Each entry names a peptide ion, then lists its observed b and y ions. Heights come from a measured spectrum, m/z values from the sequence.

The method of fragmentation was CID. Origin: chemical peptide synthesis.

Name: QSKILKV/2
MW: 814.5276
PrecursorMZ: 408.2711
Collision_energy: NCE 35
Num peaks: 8
246.181 272 y2
349.732 999 b6²⁺
359.265 454 y3
457.277 272 b4
472.349 182 y4
570.361 182 b5
600.444 182 y5
698.456 91 b6

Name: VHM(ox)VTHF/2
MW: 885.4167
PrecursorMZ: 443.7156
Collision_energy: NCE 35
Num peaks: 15
166.086 150 y1
237.135 659 b2
242.123 20 b4²⁺
303.145 120 y2
325.652 40 y5²⁺
361.176 759 b6²⁺
384.170 90 b3
394.181 999 y6²⁺
404.193 90 y3
483.238 40 b4
503.261 140 y4
584.286 70 b5
650.297 839 y5
721.345 80 b6
787.356 20 y6

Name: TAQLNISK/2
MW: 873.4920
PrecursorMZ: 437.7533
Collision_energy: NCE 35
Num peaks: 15
147.113 20 y1
173.092 280 b2
234.145 120 y2
301.151 70 b3
347.229 30 y3
351.711 400 y6²⁺
387.229 50 y7²⁺
414.235 70 b4
461.272 170 y4
528.278 10 b5
574.356 400 y5
641.362 60 b6
702.414 999 y6
728.394 40 b7
773.452 30 y7

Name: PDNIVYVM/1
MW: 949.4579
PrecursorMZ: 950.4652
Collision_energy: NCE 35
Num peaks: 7
327.130 120 b3
412.190 90 y3
440.214 220 b4
511.258 100 y4
539.282 360 b5
702.346 709 b6
801.414 999 b7

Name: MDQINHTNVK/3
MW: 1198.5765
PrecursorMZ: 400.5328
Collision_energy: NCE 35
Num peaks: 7
247.075 40 b2
356.690 30 y6²⁺
413.233 20 y7²⁺
461.272 20 y4
477.709 180 b8²⁺
527.243 60 b9²⁺
534.775 999 y9²⁺

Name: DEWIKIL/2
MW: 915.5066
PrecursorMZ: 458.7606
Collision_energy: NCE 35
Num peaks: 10
132.102 30 y1
245.077 569 b2
336.671 70 b5²⁺
373.281 280 y3
393.213 30 b6²⁺
431.156 320 b3
486.365 430 y4
544.240 260 b4
672.335 999 b5
785.419 350 b6